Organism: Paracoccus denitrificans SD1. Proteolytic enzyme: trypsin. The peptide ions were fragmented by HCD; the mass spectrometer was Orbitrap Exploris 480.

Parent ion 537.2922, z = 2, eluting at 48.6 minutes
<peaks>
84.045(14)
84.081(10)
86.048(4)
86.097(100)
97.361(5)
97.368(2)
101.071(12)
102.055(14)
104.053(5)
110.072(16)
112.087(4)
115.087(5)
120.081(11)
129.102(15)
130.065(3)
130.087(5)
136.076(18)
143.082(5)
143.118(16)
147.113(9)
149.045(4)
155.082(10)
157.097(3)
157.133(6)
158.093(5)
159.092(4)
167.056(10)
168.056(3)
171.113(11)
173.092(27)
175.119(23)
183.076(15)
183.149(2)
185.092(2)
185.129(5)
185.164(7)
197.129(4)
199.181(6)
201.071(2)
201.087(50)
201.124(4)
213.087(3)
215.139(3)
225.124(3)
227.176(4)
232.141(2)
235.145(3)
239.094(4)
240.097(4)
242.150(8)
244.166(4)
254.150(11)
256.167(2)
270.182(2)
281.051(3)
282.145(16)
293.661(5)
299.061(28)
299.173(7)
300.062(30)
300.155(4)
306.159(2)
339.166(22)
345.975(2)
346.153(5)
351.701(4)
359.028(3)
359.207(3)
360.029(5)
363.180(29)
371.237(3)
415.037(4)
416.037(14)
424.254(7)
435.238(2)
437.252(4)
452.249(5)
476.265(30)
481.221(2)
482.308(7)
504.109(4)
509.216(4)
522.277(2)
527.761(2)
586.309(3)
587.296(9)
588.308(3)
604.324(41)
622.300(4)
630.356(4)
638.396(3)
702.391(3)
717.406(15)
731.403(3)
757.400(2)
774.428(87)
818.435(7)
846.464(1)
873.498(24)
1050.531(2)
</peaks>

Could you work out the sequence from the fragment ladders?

The precursor ion at m/z 537.2922 carries charge 2+, so its neutral mass is 1072.570 Da.

The y ions, taken from the C-terminus, build up from water plus a proton (19.018):
y1 175.119: +156.101 = R
y2 306.159: +131.040 = M
y3 363.180: +57.021 = G
y4 476.265: +113.085 = L/I
y5 604.324: +128.059 = Q
y6 717.406: +113.082 = L/I
y7 774.428: +57.022 = G
y8 873.498: +99.070 = V
Final y -> MH+: 200.08 = tentatively A + E, or C + P, order unknown

b ions, from the N-terminus, starting at a proton (1.007):
b2 201.087: +200.080 = tentatively A + E, or C + P, order unknown
b3 300.155: +99.068 = V

That gives (200.080 Da)VGLQLGMR; these steps do not settle the rest. L stands for leucine or isoleucine, which have the same mass.

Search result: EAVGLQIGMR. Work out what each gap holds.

200.080: EA, 200.080 by calculation
The peptide's calculated mass is 1072.570 Da.

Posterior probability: 99%
Identified fragments:
mz,ion
84.045,imm. E-H2O
86.097,imm. L/I
101.071,imm. Q
102.055,a1+
104.053,imm. M
112.087,imm. R-NH3
129.102,internal-VG-CO
143.118,internal-AV-CO
157.097,internal-VG
158.093,y1-NH3+
171.113,internal-AV
173.092,a2+
175.119,y1+
183.076,b2-H2O+
201.087,b2+
242.150,internal-LQ
270.182,internal-VGL
282.145,b3-H2O+
299.173,internal-GLQ
300.155,b3+
306.159,y2+
339.166,b4-H2O+
346.153,y3-NH3+
359.207,y6++
363.180,y3+
437.252,y8++
452.249,b5-H2O+
476.265,y4+
587.296,y5-NH3+
604.324,y5+
717.406,y6+
757.400,y7-NH3+
774.428,y7+
873.498,y8+